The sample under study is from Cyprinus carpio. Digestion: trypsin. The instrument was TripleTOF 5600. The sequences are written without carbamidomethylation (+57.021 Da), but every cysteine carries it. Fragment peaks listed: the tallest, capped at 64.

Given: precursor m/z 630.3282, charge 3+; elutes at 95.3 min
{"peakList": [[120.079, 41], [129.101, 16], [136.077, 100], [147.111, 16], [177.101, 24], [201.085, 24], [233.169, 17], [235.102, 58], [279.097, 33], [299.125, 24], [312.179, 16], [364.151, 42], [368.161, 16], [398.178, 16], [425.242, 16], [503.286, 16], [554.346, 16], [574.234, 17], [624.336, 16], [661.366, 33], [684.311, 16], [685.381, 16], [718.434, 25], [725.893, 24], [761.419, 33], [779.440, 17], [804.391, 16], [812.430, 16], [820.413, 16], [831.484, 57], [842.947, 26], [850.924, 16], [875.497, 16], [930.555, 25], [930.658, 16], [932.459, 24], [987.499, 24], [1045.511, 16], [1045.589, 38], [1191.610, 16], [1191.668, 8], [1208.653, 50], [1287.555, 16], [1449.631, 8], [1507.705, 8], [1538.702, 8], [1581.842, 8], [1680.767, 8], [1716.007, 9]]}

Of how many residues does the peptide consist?
Residue count: 16.

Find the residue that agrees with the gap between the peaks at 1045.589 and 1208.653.
Gap 163.064: tyrosine (Y), residue mass 163.063.

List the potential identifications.
GFYAELYDVISKNLEK
Reliability: 99%

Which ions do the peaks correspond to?
imm(F) = 120.08 | y1-H2O = 129.10 | imm(Y) = 136.08 | y1 = 147.11 | a2 = 177.10 | int YD = 279.10 | int YAE = 364.15 | b3 = 368.16 | y4 = 503.29 | p-H2O(3+) = 624.34 | y11(2+) = 661.37 | y12(2+) = 725.89 | y13(2+) = 761.42 | y7 = 831.48 | y14(2+) = 842.95 | y8 = 930.56 | y9 = 1045.59 | y10-NH3 = 1191.61 | y10 = 1208.65

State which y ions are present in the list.
y1, y4, y7, y8, y9, y10, y11, y12, y13 and y14.

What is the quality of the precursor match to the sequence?
The expected m/z is 630.3279, making the error +0.5 ppm.

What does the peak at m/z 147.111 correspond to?
m/z 147.111 is due to y1, that is, the last residue (K), charge 1+.

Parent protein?
Proteasome activator complex subunit 2 (A0A8C2GZX4), residues 216 to 231; number of other genes with the same peptide: 3.